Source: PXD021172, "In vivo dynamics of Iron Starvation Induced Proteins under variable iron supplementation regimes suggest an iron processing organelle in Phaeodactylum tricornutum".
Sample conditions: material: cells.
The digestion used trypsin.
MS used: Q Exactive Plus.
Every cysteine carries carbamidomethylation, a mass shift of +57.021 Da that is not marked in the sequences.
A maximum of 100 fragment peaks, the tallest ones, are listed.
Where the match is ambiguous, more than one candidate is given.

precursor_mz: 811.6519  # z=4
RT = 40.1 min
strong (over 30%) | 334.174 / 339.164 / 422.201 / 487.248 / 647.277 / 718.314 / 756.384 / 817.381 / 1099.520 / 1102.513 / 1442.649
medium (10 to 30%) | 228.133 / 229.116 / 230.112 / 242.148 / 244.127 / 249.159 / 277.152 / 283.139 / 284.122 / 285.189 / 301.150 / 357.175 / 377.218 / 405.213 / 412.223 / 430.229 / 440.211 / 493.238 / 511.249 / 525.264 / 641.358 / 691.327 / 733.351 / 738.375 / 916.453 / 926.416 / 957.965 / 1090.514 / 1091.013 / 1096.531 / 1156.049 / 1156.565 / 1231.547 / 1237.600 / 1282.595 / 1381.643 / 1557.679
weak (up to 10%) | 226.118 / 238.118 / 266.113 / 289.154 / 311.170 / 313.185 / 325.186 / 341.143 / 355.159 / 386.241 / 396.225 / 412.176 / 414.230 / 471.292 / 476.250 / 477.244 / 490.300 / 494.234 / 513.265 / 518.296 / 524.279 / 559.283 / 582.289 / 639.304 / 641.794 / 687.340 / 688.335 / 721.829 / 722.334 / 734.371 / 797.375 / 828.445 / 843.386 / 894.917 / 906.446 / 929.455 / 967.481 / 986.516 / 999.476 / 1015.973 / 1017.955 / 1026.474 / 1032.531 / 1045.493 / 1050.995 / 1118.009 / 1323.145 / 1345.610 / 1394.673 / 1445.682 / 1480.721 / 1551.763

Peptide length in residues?
Peptide length = 31 residues.

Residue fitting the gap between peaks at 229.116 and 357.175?
The gap equals 128.059 and corresponds to glutamine (Q), which has a residue mass of 128.059.

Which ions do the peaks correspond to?
ion	m/z
int. VQ	228.133
b2	229.116
int. QT	230.112
int. AGI	242.148
y5^2	244.127
int. IY-28	249.159
int. IY	277.152
int. QTA-18	283.139
int. PAD	284.122
int. QTA	301.150
int. AAGI	313.185
int. GIY	334.174
b3-18	339.164
int. PNE	341.143
b3	357.175
int. AGIY	405.213
y4-18	412.223
y4	430.229
b4-18	440.211
y5	487.248
b5-18	511.249
int. PADKT	513.265
b6-18	582.289
b7-18	639.304
int. PADKTK	641.358
y6	647.277
y7	718.314
y14^2	721.829
y14^2 13C	722.334
y21^3	733.351
y8	817.381
y16^2	843.386
y9	916.453
y27^3	929.455
y18^2	957.965
y10	1045.493
y20^2	1050.995
y21-18^2	1090.514
y21-17^2	1091.013
y21^2	1099.520
y11	1102.513
y22^2	1156.049
y12	1231.547
y23^2	1237.600
y13	1345.610
y14	1442.649
y15	1557.679

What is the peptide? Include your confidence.
EVQTAAGIYLPADKTKDPNEGEVVACGPGEK
P(correct): 99%

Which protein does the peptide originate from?
Uncharacterized protein (PTTT1_LOCUS29696, A0A8J9S7N3), residues 19 to 49.

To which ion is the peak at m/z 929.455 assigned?
The ion y27^3 gives the peak at m/z 929.455; it corresponds to the last 27 residues (AAGIYLPADKTKDPNEGEVVACGPGEK), charge 3+.